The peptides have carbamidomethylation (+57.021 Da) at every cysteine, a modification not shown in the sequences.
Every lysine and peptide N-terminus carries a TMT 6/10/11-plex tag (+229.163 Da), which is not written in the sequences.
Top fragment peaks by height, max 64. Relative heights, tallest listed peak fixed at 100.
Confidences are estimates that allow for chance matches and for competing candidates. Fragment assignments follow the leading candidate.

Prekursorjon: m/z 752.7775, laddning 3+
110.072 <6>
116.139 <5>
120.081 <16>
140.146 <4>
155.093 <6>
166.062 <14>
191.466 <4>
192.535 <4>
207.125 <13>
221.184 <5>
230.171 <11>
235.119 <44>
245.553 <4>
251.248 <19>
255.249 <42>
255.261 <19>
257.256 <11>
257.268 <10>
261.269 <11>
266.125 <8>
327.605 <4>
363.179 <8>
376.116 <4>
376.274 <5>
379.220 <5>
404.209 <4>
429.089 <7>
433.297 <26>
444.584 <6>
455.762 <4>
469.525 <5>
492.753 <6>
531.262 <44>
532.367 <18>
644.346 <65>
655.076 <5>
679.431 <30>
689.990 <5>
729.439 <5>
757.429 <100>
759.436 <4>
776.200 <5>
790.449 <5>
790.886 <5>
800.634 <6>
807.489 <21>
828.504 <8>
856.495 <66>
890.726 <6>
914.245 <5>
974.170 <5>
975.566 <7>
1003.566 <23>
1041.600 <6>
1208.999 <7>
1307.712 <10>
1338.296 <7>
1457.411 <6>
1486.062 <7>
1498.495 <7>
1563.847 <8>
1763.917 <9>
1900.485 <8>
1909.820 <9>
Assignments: 757.429 b5, 856.495 b6, 644.346 b4, 531.262 b3, 235.119 internal PH, 679.431 y4, 433.297 y2, 1003.566 b7, 807.489 y5, 532.367 y3, 120.081 immonium F, 207.125 internal PH-CO, 230.171 intact tag, 363.179 internal PHQ, 266.125 internal HQ, 828.504 a6, 975.566 a7, 1041.600 y7, 110.072 immonium H, 729.439 a5, 376.274 y1
Proposed sequence: DADILVFVIPHQFVGK
Confidence: confident, 99%
Close rivals: -
Chemical formula: C102[13C]8H172N22[15N]2O26; Monoisotopic mass: 2255.3084 Da; Error: +1.0 ppm; Bonds covered: 11 of 15; Source protein: Glycerol-3-phosphate dehydrogenase [NAD(+)] (A0A3Q2EBD1); Location: 86-101; Species: Cyprinodon variegatus; Observed mass: 2255.311 Da; Order taken from the database: D1-D3, V8-I9, P10-H11

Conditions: The sample was taken from Cyprinodon variegatus. Liver proteins extracted in urea/thiourea/CHAPS by sonication, acetone precipitated, trypsin digested, TMT10-plex labelled, pooled, high-pH reversed-phase fractionated into 8 fractions; nanoLC (EASY-nLC) ESI-MS/MS on LTQ Orbitrap Elite. The sample: run type: fraction series; material: liver; sex: male; TMT mix: 5 ethinyl estradiol 100 ng/L pools and 5 solvent control (DMSO) pools; time: 7 days exposure. The proteins had been digested by trypsin. The mass spectrometer was LTQ Orbitrap Elite.